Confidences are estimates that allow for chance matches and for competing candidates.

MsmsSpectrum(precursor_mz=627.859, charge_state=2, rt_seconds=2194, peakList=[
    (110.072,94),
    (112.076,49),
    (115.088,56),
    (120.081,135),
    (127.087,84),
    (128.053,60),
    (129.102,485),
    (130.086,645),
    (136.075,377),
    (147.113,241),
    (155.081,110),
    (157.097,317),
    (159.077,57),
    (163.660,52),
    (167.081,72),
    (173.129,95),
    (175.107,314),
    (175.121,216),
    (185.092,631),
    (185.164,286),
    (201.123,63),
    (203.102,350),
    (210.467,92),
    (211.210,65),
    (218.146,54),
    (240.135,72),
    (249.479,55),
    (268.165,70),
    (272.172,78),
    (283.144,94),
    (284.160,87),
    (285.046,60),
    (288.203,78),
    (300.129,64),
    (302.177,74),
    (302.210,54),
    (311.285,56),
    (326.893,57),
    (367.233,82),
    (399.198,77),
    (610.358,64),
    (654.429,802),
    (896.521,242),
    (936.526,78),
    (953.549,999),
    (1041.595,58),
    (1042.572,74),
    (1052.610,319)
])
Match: TTVGGGQPGIVLR (confident, 99%)
PTMs: none
Chemical formula: C54H95N17O17
Cleavages seen: 6 of 12
Taxon: Phaeodactylum tricornutum
Order not fixed by the main ion series: G5-Q7, P8-V11
Identified fragments:
  127.09 int(PG-28)
  129.10 int(VG-28)
  155.08 int(PG)
  157.10 int(VG)
  173.13 int(TV-28)
  175.11 a2
  175.12 y1
  185.09 b2-18
  201.12 int(TV)
  203.10 b2
  268.17 int(PGI)
  284.16 b3-18
  288.20 y2
  300.13 int(GGGQ)
  302.18 b3
  367.23 int(PGIV)
  654.43 y6
  896.52 y9
  936.53 y10-17
  953.55 y10
  1052.61 y11

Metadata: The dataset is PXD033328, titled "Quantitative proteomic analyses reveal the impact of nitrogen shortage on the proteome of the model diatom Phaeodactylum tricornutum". The biological source of the sample is Phaeodactylum tricornutum. The sample: strain: Pt1 CCMP2561; material: cells; time: 7 days. Digestion was done with trypsin. Run on Q Exactive HF, fragmented with HCD.